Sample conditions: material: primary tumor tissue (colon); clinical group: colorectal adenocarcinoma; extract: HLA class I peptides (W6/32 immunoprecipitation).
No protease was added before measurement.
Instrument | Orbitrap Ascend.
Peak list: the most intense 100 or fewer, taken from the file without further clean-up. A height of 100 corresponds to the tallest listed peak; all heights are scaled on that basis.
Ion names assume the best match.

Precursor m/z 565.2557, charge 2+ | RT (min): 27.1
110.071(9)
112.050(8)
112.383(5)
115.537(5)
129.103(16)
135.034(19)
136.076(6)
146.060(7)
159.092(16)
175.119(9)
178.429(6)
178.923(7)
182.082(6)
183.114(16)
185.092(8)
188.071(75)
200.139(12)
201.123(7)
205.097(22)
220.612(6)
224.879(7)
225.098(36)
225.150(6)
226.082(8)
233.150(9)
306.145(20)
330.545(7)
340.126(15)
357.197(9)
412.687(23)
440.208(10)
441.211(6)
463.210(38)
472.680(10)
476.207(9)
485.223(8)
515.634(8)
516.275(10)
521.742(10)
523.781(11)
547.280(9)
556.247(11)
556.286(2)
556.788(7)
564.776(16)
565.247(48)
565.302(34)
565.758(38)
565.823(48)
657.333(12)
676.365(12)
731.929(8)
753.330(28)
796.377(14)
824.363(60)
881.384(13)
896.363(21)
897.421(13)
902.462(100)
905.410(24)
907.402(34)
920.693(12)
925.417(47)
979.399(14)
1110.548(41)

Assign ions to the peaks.
110.071 -> H immonium, 159.092 -> W immonium, 205.097 -> y1, 225.098 -> b2, 306.145 -> y2, 412.687 -> b8^2, 463.210 -> b9^2, 521.742 -> y9^2, 556.247 -> precursor-18^2, 753.330 -> b7, 824.363 -> b8, 897.421 -> a9, 905.410 -> y8, 907.402 -> b9-18, 925.417 -> b9

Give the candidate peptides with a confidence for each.
1) SHERGGEATW (secure, 99%)

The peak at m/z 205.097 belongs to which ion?
m/z 205.097: y1, the last residue (W), charge 1+.

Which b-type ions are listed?
b2, b7, b8 and b9.

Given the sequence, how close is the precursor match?
Calculation gives m/z 565.2547, hence an error of +1.8 ppm.

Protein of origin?
Golgi reassembly-stacking protein 1 (GORASP1, Q9BQQ3), residues 352 to 361.